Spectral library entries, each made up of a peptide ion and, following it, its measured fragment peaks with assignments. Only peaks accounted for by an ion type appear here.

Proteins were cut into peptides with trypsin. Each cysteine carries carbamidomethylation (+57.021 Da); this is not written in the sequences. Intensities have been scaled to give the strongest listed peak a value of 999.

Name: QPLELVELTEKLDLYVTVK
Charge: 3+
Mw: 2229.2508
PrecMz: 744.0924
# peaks
347.231   86 <y3>
446.304   74 <y4>
451.224   181 <b4-NH3>
609.357   194 <y5>
663.372   116 <b6-NH3>
722.444   136 <y6>
791.446   189 <b7-H2O>
802.956   267 <b14-NH3(2+)>
816.469   77 <y14-H2O(2+)>
837.472   341 <y7>
884.490   76 <b15-NH3(2+)>
994.583   75 <y17-NH3(2+)>
1005.561   296 <b9-H2O>
1078.657   353 <y9>
1134.607   256 <b10-H2O>
1308.737   104 <y11>
1421.832   333 <y12>
1550.879   789 <y13>
1649.937   999 <y14>
1763.022   764 <y15>
1892.081   600 <y16>
2005.158   582 <y17>
Reliability: 0.99

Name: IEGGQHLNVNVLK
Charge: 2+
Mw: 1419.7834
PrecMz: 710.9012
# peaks
485.237   17 <b5>
523.256   17 <b10-NH3(2+)>
581.314   29 <b11(2+)>
589.837   127 <y11(2+)>
605.275   24 <b6-NH3>
622.302   17 <b6>
645.848   16 <y12-NH3(2+)>
702.377   21 <precursor-NH3(2+)>
735.378   49 <b7>
799.503   104 <y7>
849.412   22 <b8>
936.563   83 <y8>
948.474   61 <b9>
1062.542   62 <b10>
1161.611   46 <b11>
1274.688   18 <b12>
1307.718   107 <y12>
1420.799   999 <precursor>
Reliability: 0.99

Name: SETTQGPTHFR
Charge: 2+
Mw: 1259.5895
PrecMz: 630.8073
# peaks
522.766   34 <y9(2+)>
657.343   374 <y5>
714.372   999 <y6>
842.428   657 <y7>
943.475   465 <y8>
1027.503   182 <y9-NH3>
Reliability: 0.99